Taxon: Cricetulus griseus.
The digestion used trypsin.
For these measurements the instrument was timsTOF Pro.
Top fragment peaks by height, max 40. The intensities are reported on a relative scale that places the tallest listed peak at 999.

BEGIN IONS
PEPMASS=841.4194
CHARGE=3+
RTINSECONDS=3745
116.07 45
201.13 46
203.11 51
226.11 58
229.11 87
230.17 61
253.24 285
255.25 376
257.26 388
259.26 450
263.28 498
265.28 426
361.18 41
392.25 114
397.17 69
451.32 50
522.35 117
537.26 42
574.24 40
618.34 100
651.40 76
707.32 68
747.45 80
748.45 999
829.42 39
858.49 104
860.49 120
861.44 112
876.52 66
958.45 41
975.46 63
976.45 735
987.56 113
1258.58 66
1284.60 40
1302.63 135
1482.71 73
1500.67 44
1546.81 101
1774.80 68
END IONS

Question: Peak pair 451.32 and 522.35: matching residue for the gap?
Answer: Observed 71.03, residue mass 71.04, matched to alanine (A).

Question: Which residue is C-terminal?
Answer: K, lysine.

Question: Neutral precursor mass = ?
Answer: 2521.236 Da [(m/z − 1.00728) × 3].

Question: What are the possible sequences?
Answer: [TMTpro]-SPENEDPQTESQQPEAK[TMTpro] (prob. 99%)

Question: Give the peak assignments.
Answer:
b1	392.25
y1	451.32
y2	522.35
b3	618.34
y3	651.40
y4	748.45
y5-H2O	858.49
b5	861.44
y5	876.52
b6-H2O	958.45
b6	976.45
b9-H2O	1284.60
b9	1302.63
b11-H2O	1500.67
y11	1546.81
b13	1774.80

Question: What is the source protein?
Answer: BAG family molecular chaperone regulator 3 (Bag3, G3ICC2), residues 535 to 551; it is shared, with other genes numbering 1.

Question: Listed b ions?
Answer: b1, b3, b5, b6, b9 and b13.

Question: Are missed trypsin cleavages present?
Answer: Zero.

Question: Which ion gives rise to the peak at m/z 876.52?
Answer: m/z 876.52 is labelled y5, which refers to the last 5 residues (QPEAK), charge 1+.